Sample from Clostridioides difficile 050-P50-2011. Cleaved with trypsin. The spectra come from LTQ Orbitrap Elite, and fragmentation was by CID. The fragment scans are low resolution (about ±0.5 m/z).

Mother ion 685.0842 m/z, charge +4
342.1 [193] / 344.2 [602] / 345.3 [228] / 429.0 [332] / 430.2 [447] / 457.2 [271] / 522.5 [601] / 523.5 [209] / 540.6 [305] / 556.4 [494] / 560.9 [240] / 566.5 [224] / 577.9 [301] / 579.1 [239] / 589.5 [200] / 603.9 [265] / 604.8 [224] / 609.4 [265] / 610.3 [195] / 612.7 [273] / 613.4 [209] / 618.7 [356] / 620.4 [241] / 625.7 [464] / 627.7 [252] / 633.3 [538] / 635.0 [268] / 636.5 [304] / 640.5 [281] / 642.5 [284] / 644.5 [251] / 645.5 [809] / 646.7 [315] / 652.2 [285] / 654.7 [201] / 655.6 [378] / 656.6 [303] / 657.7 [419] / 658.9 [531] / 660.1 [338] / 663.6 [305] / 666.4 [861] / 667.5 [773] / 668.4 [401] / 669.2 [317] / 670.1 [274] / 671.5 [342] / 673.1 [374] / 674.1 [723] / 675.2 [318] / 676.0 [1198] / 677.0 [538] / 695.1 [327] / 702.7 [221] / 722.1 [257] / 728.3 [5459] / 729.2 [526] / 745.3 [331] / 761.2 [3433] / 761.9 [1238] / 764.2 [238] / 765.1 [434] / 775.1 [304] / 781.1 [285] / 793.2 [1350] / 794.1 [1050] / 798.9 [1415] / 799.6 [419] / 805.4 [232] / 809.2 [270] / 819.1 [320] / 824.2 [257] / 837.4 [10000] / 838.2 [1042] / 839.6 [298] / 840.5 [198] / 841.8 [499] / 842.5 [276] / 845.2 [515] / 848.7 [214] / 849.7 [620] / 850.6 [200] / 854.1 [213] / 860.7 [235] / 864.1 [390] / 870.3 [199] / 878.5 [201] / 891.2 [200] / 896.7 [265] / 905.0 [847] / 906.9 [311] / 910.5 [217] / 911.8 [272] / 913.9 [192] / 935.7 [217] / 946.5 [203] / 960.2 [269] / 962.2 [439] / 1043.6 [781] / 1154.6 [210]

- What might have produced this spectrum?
  DIDLVVSVAHAGGVDPETSHSTVEM(ox)R (95%)

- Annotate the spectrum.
  645.5 = y11++, 666.4 = y19+++, 728.3 = y21+++, 761.2 = y22+++, 798.9 = y23+++, 837.4 = y24+++, 344.2 = b3, 556.4 = b5, 655.6 = b6, 793.2 = y23-H2O+++ or y23-NH3+++

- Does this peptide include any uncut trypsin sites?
  Count: 0.